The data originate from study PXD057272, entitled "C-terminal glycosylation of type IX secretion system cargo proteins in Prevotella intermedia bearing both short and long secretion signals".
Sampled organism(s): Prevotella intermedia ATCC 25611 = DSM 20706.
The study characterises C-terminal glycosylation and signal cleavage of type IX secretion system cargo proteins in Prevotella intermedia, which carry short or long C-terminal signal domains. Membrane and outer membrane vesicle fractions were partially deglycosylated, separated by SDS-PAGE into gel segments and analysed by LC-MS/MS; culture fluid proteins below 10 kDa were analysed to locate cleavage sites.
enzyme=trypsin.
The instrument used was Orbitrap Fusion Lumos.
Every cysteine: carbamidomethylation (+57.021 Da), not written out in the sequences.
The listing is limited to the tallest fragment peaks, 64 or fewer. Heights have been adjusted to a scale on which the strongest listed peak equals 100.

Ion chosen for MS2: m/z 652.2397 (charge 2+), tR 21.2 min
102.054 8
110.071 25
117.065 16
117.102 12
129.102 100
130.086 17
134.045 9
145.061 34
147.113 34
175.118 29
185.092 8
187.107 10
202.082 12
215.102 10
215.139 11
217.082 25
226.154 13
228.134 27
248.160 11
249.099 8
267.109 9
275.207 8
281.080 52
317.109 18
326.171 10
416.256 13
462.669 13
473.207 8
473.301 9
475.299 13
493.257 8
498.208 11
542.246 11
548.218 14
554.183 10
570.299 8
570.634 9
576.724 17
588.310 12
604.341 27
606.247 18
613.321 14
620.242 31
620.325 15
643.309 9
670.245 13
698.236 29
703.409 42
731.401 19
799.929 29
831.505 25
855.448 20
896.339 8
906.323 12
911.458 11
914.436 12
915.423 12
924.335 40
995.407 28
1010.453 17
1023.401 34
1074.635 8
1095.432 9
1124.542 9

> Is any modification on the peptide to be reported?
Yes, list oxidation on M11.

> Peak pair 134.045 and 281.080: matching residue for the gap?
The interval measures 147.035 and matches methionine (M) with oxidation, residue mass 147.035.

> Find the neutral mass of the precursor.
1302.465 Da, from (m/z − 1.00728) × 2.

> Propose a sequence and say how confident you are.
SGGDEDHPEVM(+15.99)D - firm, 99%

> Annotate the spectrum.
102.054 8 imm E
110.071 25 imm H
117.065 16 a2
117.102 12 unknown
129.102 100 unknown
130.086 17 unknown
134.045 9 y1
145.061 34 b2
147.113 34 unknown
175.118 29 unknown
185.092 8 unknown
187.107 10 unknown
202.082 12 b3
215.102 10 unknown
215.139 11 unknown
217.082 25 y2-CH4SO
226.154 13 unknown
228.134 27 unknown
248.160 11 unknown
249.099 8 unknown
267.109 9 unknown
275.207 8 unknown
281.080 52 y2
317.109 18 b4
326.171 10 int PEV
416.256 13 unknown
462.669 13 b9++
473.207 8 int PEVM(+15.99)
473.301 9 unknown
475.299 13 unknown
493.257 8 unknown
498.208 11 unknown
542.246 11 y5-CH4SO
548.218 14 unknown
554.183 10 unknown
570.299 8 unknown
570.634 9 unknown
576.724 17 unknown
588.310 12 unknown
604.341 27 unknown
606.247 18 y5
613.321 14 unknown
620.242 31 precursor-CH4SO++
620.325 15 unknown
643.309 9 unknown
670.245 13 a7
698.236 29 b7
703.409 42 unknown
731.401 19 unknown
799.929 29 unknown
831.505 25 unknown
855.448 20 unknown
896.339 8 a9
906.323 12 b9-H2O
911.458 11 unknown
914.436 12 unknown
915.423 12 unknown
924.335 40 b9
995.407 28 a10
1010.453 17 unknown
1023.401 34 b10
1074.635 8 unknown
1095.432 9 unknown
1124.542 9 unknown

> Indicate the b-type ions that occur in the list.
b2, b3, b4, b7, b9 and b10.

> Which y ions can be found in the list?
y1, y2 and y5.

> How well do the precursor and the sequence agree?
Taking 652.2408 as the calculated m/z, the error equals -1.7 ppm.

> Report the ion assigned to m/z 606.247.
m/z 606.247 is y5: the last 5 residues (PEVMD), charge 1+.